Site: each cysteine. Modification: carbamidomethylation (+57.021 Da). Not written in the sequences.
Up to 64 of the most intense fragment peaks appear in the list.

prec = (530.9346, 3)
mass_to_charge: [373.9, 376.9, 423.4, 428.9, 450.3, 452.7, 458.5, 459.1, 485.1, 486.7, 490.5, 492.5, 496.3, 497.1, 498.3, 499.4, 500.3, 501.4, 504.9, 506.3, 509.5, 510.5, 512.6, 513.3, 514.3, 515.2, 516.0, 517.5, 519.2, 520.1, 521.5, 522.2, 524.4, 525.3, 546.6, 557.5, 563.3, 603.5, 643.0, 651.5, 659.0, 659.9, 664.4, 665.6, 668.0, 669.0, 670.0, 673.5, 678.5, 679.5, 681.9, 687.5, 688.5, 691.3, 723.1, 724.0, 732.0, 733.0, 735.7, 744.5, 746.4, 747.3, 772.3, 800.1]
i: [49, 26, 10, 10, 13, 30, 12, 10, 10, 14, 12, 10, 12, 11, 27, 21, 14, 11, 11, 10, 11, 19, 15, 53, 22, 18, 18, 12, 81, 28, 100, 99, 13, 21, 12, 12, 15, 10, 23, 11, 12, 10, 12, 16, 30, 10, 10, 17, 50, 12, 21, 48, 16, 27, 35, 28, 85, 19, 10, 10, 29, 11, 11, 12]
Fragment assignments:
732.0	y12++
668.0	y11++
691.3	y5+
563.3	y4+
772.3	b7+
603.5	y10++
Candidate: KQEESVAKQEQMR (98%)
Molecular formula: C64H111N21O24S | Precursor mass error: -0.7 ppm | Explained intensity: 12% | Bonds covered: 6 of 12 | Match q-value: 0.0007 | Measured neutral mass: 1589.782 Da | Residues the ladder does not order: E4-A7, E10-R13

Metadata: The sample was obtained from Magallana gigas. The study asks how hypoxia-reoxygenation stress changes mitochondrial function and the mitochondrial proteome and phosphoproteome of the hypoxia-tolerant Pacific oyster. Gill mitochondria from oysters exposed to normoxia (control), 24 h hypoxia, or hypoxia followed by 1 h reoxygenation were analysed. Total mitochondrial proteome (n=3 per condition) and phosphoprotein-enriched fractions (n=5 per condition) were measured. Conditions of this sample: material: gill mitochondria; extract: phosphoprotein-enriched mitochondrial proteins. Proteins were cut into peptides with trypsin. Fragment m/z values are accurate only to about 0.5.